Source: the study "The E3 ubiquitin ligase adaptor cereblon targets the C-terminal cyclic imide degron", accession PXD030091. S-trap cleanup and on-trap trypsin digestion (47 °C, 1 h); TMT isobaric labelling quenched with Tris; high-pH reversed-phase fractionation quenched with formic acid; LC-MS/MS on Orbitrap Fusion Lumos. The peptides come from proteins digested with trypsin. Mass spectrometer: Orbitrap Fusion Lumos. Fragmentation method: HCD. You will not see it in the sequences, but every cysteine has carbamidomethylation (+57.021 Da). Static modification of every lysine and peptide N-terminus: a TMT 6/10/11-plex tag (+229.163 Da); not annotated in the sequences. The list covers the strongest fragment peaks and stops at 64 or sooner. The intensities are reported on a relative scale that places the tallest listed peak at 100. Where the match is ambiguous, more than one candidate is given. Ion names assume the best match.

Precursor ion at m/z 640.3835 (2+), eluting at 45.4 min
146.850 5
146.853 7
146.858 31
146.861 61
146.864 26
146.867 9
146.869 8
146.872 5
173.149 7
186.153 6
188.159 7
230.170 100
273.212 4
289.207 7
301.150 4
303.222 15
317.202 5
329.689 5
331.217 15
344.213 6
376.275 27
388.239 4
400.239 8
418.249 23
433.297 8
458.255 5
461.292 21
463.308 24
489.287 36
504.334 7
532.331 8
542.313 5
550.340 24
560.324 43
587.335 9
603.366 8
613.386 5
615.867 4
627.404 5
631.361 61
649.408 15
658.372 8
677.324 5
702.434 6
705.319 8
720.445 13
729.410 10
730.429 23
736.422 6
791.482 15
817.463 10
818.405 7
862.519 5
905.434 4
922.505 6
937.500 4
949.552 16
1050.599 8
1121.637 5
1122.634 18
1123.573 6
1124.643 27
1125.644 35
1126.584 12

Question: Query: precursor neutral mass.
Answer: Taking the proton mass 1.00728 off the m/z and then multiplying by 2 gives 1278.752 Da.

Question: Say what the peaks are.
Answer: 376.275 (y1 +K), 463.308 (y2 +S), 550.340 (y3 +S), 649.408 (y4 +V), 720.445 (y5 +A), 791.482 (y6 +A), 862.519 (y7 +A), 949.552 (y8 +S), 331.217 (b1 +T), 418.249 (b2 +S), 489.287 (b3 +A), 560.324 (b4 +A), 631.361 (b5 +A), 730.429 (b6 +V), 817.463 (b7 +S), 532.331 (y3-H2O), 702.434 (y5-H2O), 400.239 (b2-H2O), 542.313 (b4-H2O), 303.222 (a1), 461.292 (a3), 603.366 (a5), 301.150 (internal-SAAA), 230.170 (cleaved tag)

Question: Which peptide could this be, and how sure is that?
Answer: {"TSAAAVSSK": "very high, 99%"}

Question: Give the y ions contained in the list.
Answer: y1, y2, y3, y4, y5, y6, y7 and y8.

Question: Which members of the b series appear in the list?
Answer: b1, b2, b3, b4, b5, b6 and b7.

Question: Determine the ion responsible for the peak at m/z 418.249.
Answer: At m/z 418.249 the ion is b2, which denotes the first 2 residues (TS), charge 1+.